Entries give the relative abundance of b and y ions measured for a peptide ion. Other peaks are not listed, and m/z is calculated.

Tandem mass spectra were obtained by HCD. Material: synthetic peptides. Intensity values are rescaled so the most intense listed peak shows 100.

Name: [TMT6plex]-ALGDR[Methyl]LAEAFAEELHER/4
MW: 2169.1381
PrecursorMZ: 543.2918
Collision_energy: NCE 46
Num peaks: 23
175.119 44 y1
221.114 24 y3(2+)
277.656 4 y4(2+)
301.207 10 b1
304.162 29 y2
378.732 9 b5(2+)
414.291 6 b2
435.274 5 b6(2+)
441.220 40 y3
442.217 9 y7(2+)
470.793 16 b7(2+)
535.314 100 b8(2+)
554.305 26 y4
570.832 47 b9(2+)
586.340 14 b4
644.367 26 b10(2+)
679.885 10 b11(2+)
683.347 16 y5
744.406 8 b12(2+)
812.390 10 y6
883.427 7 y7
1069.620 4 b8
1140.657 3 b9

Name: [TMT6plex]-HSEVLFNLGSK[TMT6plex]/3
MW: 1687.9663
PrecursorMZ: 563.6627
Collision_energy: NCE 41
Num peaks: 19
184.118 2 b1(2+)
227.634 3 b2(2+)
292.156 34 b3(2+)
341.690 38 b4(2+)
367.229 20 b1
376.276 23 y1
398.232 7 b5(2+)
454.261 12 b2
463.308 31 y2
471.766 1 b6(2+)
520.329 100 y3
583.304 89 b3
633.413 19 y4
682.372 88 b4
747.456 12 y5
795.456 43 b5
894.525 3 y6
942.525 6 b6
1056.568 5 b7

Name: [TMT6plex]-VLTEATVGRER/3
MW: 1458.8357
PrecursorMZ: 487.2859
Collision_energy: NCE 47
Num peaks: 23
175.119 77 y1
230.635 1 y3(2+)
259.146 3 y4(2+)
304.162 16 y2
308.680 6 y5(2+)
329.239 100 b1
359.204 4 y6(2+)
394.722 12 y7(2+)
442.323 61 b2
459.244 4 y8(2+)
460.263 8 y3
509.767 3 y9(2+)
517.284 8 y4
543.370 34 b3
566.309 4 y10(2+)
616.353 5 y5
672.413 30 b4
717.400 3 y6
743.450 7 b5
788.437 2 y7
844.498 2 b6
917.480 1 y8
1018.528 1 y9

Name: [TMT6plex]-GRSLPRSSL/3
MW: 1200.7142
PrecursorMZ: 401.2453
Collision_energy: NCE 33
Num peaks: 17
132.102 44 y1
219.134 24 y2
222.150 79 b2(2+)
265.666 31 b3(2+)
280.164 17 y5(2+)
287.192 10 b1
306.166 3 y3
322.208 50 b4(2+)
370.734 9 b5(2+)
448.785 3 b6(2+)
462.267 8 y4
492.301 3 b7(2+)
530.325 1 b3
535.817 3 b8(2+)
559.320 100 y5
672.404 13 y6
759.436 15 y7

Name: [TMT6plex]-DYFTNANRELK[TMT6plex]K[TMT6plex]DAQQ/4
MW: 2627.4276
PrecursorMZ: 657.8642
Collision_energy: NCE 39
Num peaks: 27
147.076 26 y1
275.135 3 y2
345.197 100 b1
473.285 3 y8(3+)
508.260 62 b2
525.319 1 y9(3+)
563.333 2 y10(3+)
587.012 2 y11(3+)
588.361 4 y6(2+)
604.333 2 b11(3+)
606.304 4 b8(2+)
644.903 7 y7(2+)
655.329 34 b3
658.709 2 y13(3+)
670.825 3 b9(2+)
707.732 2 y14(3+)
727.367 1 b10(2+)
756.377 15 b4
761.762 6 b13(3+)
762.087 12 y15(3+)
785.441 1 b14(3+)
818.457 8 y5
870.419 11 b5
880.015 2 y11(2+)
941.457 5 b6
1055.500 4 b7
1061.094 2 y14(2+)

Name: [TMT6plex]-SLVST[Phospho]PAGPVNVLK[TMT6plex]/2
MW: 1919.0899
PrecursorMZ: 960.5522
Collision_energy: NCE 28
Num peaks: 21
317.202 8 b1
376.276 35 y1
430.286 20 b2
489.360 13 y2
529.355 38 b3
562.355 3 y9(2+)
588.428 6 y3
616.387 15 b4
702.471 8 y4
797.401 5 b5
898.592 12 y6
955.614 24 y7
965.491 9 b7
1022.512 6 b8
1026.651 3 y8
1123.704 100 y9
1218.633 2 b10
1332.676 2 b11
1391.750 6 y11
1490.818 2 y12
1544.829 3 b13

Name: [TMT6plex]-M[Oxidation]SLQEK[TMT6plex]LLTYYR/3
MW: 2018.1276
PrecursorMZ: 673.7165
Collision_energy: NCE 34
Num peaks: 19
175.119 100 y1
338.182 6 y2
377.206 12 b1
464.238 6 b2
501.246 8 y3
577.322 6 b3
593.363 38 y7(2+)
596.344 23 b6(2+)
602.293 12 y4
657.885 12 y8(2+)
709.428 21 b8(2+)
715.377 13 y5
721.914 10 y9(2+)
759.952 15 b9(2+)
778.456 44 y10(2+)
821.972 52 y11(2+)
828.461 10 y6
841.484 12 b10(2+)
923.015 10 b11(2+)

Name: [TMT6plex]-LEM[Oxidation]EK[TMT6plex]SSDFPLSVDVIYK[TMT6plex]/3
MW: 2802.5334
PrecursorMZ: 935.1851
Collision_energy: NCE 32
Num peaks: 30
343.254 10 b1
376.276 32 y1
472.297 10 b2
539.339 53 y2
553.320 5 b5(2+)
596.836 3 b6(2+)
631.882 7 y9(2+)
640.352 3 b7(2+)
652.423 35 y3
697.866 100 b8(2+)
705.416 2 y10(2+)
748.375 3 b4
751.492 33 y4
771.400 38 b9(2+)
819.926 8 b10(2+)
866.518 33 y5
876.468 22 b11(2+)
919.984 17 b12(2+)
965.587 12 y6
969.518 7 b13(2+)
1027.032 28 b14(2+)
1028.590 3 y14(2+)
1052.619 18 y7
1076.566 12 b15(2+)
1133.108 7 b16(2+)
1165.703 3 y8
1262.756 15 y9
1394.724 3 b8
1409.824 15 y10
1541.792 2 b9

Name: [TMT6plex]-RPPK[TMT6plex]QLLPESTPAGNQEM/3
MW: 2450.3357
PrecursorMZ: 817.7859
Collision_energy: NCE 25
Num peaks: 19
150.058 19 y1
279.101 7 y2
386.271 15 b1
407.159 11 y3
521.202 7 y4
589.892 11 b6(2+)
646.434 48 b7(2+)
746.314 56 y7
759.482 30 b9(2+)
802.998 19 b10(2+)
853.522 100 b11(2+)
937.567 48 b13(2+)
966.078 26 b14(2+)
1023.099 59 b15(2+)
1033.543 7 y17(2+)
1087.128 30 b16(2+)
1151.650 7 b17(2+)
1160.489 7 y11
1291.861 4 b7

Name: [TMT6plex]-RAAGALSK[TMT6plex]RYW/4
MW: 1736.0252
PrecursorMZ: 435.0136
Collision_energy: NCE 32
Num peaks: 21
193.639 29 b1(2+)
205.097 24 y1
229.158 10 b2(2+)
293.187 8 b4(2+)
328.706 36 b5(2+)
368.160 16 y2
385.248 23 b6(2+)
405.264 45 b8(3+)
428.764 9 b7(2+)
457.308 9 b2
484.779 51 y5(2+)
524.262 5 y3
541.321 65 y6(2+)
576.840 34 y7(2+)
585.367 9 b4
605.351 100 y8(2+)
607.393 10 b8(2+)
640.869 35 y9(2+)
656.404 7 b5
676.388 21 y10(2+)
856.520 5 b7